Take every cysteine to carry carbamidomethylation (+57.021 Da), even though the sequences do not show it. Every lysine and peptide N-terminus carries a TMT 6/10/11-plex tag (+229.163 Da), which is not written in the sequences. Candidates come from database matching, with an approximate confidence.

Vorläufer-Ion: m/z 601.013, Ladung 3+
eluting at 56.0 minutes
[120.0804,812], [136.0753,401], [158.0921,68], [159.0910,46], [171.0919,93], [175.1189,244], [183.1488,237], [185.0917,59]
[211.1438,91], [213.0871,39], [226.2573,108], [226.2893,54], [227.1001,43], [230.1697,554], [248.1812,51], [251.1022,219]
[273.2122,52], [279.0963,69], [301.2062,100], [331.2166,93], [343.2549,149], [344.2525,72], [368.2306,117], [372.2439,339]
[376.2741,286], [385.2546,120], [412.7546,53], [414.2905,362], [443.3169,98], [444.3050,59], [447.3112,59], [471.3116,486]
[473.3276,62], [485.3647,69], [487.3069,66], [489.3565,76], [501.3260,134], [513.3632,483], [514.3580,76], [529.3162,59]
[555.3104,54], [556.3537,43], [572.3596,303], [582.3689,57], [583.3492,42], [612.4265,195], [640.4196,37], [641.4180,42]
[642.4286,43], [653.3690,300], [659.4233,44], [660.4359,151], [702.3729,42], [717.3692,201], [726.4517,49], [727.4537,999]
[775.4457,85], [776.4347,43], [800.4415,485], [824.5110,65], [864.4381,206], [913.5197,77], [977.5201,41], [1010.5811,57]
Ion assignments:
* 120.0804 = imm(F)
* 158.0921 = y1-NH3
* 175.1189 = y1
* 183.1488 = internal PL-CO
* 185.0917 = internal DP-CO
* 211.1438 = internal PL
* 213.0871 = internal DP
* 230.1697 = intact tag
* 343.2549 = b1
* 368.2306 = y3-NH3
* 385.2546 = y3
* 414.2905 = b2
* 485.3647 = a3
* 513.3632 = b3
* 612.4265 = b4
* 653.3690 = y6-CH4SO
* 717.3692 = y6
* 727.4537 = b5
* 800.4415 = y7-CH4SO
* 824.5110 = b6
* 864.4381 = y7
* 913.5197 = y8-CH4SO
* 977.5201 = y8
* 1010.5811 = y9-CH4SO
Plausible peptides:
  LAVVDPLFGM[Oxidation]QPIR [very high]
Precursor neutral mass: 1800.017 Da; Order not shown by the fragments: G9-Q11, P12-I13

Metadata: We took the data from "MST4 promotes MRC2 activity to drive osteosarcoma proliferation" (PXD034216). The sample analysed here came from Homo sapiens. The sample: strain: SaOS-2; material: osteosarcoma cells; tmt mix: MST4 overexpression and empty vector control, three replicates each. The sample was digested using trypsin. Acquired on Orbitrap Fusion with HCD.